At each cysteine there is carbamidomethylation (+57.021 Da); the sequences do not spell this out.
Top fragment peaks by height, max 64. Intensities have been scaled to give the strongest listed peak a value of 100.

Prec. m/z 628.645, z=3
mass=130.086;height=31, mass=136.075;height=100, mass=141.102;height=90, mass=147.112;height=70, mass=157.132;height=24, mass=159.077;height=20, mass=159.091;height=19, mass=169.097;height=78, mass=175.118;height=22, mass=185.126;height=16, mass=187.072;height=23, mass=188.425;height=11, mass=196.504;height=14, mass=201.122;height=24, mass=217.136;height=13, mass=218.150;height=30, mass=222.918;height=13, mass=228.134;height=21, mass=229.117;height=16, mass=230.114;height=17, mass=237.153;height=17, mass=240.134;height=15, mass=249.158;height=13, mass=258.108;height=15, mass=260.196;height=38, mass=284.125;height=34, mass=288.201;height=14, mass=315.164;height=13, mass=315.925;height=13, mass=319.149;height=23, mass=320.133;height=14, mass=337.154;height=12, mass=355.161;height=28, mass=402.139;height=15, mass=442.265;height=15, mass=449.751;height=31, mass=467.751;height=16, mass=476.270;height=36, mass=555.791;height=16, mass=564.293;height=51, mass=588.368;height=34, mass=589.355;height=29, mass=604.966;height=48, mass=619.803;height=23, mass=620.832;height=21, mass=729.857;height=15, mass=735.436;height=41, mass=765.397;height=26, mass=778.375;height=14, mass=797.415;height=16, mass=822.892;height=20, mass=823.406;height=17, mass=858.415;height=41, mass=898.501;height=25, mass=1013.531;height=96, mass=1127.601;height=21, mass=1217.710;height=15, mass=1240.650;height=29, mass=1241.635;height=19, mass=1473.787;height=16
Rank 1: APADASMNLDYFKELAK (0.99)
Formula: C84H130N20O27S | Calculated mass: 1882.9135 Da | Intensity explained: 66% | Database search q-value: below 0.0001 | Source protein: Monooxygenase (BATR1942_20545, A0ABM5M4U0) | Protein's organism: Bacillus atrophaeus | Stretches of unproven order: S6-M7, N8-L9, K13-L15
Peak labels: 136.075 (imm. Y), 1013.531 (y8), 141.102 (a2), 169.097 (b2), 147.112 (y1), 604.966 (y16^3), 735.436 (y6), 858.415 (y15^2), 588.368 (y5), 284.125 (int(PAD)), 449.751 (y7^2), 130.086 (y1-17), 218.150 (y2), 1240.650 (y10), 355.161 (b4), 765.397 (y13^2), 898.501 (y7), 201.122 (y2-17), 157.132 (int(LA-28)), 187.072 (int(AD)), 620.832 (y10^2), 228.134 (int(NL)), 822.892 (y14^2), 159.077 (int(AS)), 185.126 (int(LA)), 229.117 (int(LD)), 729.857 (y12^2), 442.265 (y4-18), 240.134 (b3), 258.108 (int(ADA)), 337.154 (b4-18)

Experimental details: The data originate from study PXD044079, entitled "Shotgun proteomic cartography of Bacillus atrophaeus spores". The sample was obtained from Bacillus atrophaeus ATCC 9372. Conditions of this sample: strain: ATCC 9372; material: spores; extract: SDS-PAGE single band, trypsin digest. Digested with trypsin. The experiment used Q Exactive HF as its mass spectrometer.